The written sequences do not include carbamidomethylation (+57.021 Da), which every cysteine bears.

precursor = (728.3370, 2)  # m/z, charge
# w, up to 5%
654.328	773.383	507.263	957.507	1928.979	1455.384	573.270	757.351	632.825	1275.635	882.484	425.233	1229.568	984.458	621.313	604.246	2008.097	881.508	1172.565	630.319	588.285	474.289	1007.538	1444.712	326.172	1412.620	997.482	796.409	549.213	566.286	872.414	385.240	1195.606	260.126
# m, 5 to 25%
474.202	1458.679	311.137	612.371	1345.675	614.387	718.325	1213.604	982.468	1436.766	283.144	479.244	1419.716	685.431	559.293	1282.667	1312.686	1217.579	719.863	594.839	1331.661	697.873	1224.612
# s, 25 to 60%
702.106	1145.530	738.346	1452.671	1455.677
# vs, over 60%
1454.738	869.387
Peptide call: YFYIMMQSSTGK, probability 90%
Chemical formula: C66H98N14O19S2
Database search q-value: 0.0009
Organism: Mus musculus
Residues the ladder does not order: Y1-F2, M6-Q7, S8-K12
Assignments: y5 = 479.24; y7 = 738.35; y8 = 869.39; y9 = 982.47; y10 = 1145.53; y10^2+ = 573.27; b2 = 311.14; b3 = 474.20; b5 = 718.33; a2 = 283.14

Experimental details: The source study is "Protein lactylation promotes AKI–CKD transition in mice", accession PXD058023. Sampled organism(s): Mus musculus. The sample: material: kidney. The protein sample was treated with trypsin for digestion. Which instrument? timsTOF Pro. Where isotope peaks gave a fragment's charge, it was converted to its singly charged m/z.